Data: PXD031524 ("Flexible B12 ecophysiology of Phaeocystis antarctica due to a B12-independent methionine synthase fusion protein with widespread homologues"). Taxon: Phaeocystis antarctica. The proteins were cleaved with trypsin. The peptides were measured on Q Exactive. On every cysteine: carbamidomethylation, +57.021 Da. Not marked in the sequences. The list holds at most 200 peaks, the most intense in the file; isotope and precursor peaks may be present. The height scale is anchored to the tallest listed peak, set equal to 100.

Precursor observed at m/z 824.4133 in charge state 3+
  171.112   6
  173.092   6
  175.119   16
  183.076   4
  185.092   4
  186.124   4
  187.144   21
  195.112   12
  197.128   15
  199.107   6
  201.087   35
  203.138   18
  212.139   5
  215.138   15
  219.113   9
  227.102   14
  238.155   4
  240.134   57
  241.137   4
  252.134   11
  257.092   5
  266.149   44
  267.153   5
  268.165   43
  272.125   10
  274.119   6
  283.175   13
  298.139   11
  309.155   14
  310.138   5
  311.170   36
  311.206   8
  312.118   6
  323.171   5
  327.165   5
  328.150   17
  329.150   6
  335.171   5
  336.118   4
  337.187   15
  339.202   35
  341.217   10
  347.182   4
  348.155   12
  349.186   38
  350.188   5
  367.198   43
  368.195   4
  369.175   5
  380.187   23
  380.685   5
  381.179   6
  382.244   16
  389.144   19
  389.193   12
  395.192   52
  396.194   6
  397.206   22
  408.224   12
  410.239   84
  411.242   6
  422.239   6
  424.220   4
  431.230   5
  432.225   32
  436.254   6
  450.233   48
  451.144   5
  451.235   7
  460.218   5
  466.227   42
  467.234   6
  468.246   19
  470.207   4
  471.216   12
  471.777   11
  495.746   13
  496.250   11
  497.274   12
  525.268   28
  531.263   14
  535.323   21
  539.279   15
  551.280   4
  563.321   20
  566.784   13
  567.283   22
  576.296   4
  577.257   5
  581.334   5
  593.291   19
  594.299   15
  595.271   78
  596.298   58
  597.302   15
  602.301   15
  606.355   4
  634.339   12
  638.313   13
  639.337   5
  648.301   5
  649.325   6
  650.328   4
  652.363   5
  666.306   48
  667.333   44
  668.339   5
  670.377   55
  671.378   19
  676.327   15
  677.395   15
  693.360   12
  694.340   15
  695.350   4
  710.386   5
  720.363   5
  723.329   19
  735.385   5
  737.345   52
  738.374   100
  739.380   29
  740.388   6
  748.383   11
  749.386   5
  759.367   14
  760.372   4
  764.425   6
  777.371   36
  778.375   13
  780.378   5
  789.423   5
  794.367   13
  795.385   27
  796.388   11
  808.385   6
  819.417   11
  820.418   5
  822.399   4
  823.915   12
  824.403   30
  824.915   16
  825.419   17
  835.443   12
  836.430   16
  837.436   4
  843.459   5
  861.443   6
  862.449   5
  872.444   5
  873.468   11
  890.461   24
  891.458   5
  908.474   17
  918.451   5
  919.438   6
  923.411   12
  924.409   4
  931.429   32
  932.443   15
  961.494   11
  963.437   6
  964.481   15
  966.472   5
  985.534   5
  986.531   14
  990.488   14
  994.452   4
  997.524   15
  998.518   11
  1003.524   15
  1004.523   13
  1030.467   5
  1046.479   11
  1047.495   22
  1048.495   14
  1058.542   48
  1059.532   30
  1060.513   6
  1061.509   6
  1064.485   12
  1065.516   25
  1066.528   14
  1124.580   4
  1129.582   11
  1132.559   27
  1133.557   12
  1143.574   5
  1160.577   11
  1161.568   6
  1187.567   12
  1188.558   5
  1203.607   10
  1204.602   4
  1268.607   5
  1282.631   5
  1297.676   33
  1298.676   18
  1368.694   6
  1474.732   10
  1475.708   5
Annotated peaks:
| m/z | ion |
|---|---|
| 203.14 | y2 |
| 670.38 | y7 |
| 997.52 | y10 |
| 240.13 | b3 |
| 311.17 | b4 |
| 410.24 | b5 |
| 539.28 | b6 |
| 667.33 | b7 |
| 738.37 | b8 |
| 835.44 | b9 |
| 1003.52 | b11 |
| 1132.56 | b12 |
| 1203.61 | b13 |
| 1474.73 | b16 |
| 652.36 | y7-H2O |
| 649.33 | b7-H2O |
| 720.36 | b8-H2O |
| 212.14 | a3 |
| 283.18 | a4 |
| 382.24 | a5 |
| 710.39 | a8 |
| 266.15 | APP internal |
| 268.17 | PAV internal |
| 272.13 | AEA internal |
| 298.14 | PAE internal |
| 310.14 | PET-H2O internal |
| 328.15 | PET internal |
| 337.19 | APPA internal |
| 339.20 | APAV internal |
| 367.20 | TPPA internal |
| 369.18 | PAEA internal |
| 395.19 | PPAE internal |
| 397.21 | PAVE internal |
| 466.23 | PPAEA internal |
| 468.25 | PPATT internal |
| 525.27 | PAVEQ internal |
| 593.29 | PETPPA internal |
| 595.27 | PPAEAE internal |
| 596.30 | PAVEQA internal |
| 241.14 | b3 iso1 |
| 267.15 | APP internal iso1 |
| 396.19 | PPAE internal iso1 |
| 411.24 | b5 iso1 |
| 467.23 | PPAEA internal iso1 |
| 594.30 | PETPPA internal iso1 |
| 597.30 | PAVEQA internal iso1 |
| 650.33 | b7-H2O iso1 |
| 668.34 | b7 iso1 |
| 671.38 | y7 iso1 |
| 739.38 | b8 iso1 |
| 740.39 | b8 iso2 |
| 1004.52 | b11 iso1 |
| 1133.56 | b12 iso1 |
| 1204.60 | b13 iso1 |
Candidate: AAPAVEQAPPAEAEAAPETPPATTIA
Posterior probability: 0.99
Modified residues: none
Molecular formula: C108H171N27O39
Theoretical neutral mass: 2470.2227 Da
Explained intensity: 42%
Backbone bonds with an ion: 13 of 25
From protein: Uncharacterized protein (PANT1444_LOCUS11503, A0A7S0ER98)
Measured neutral mass: 2470.218 Da
Order not fixed by the main ion series: A1-P3, P10-A11, E14-A16, P17-T19, P20-T24, I25-A26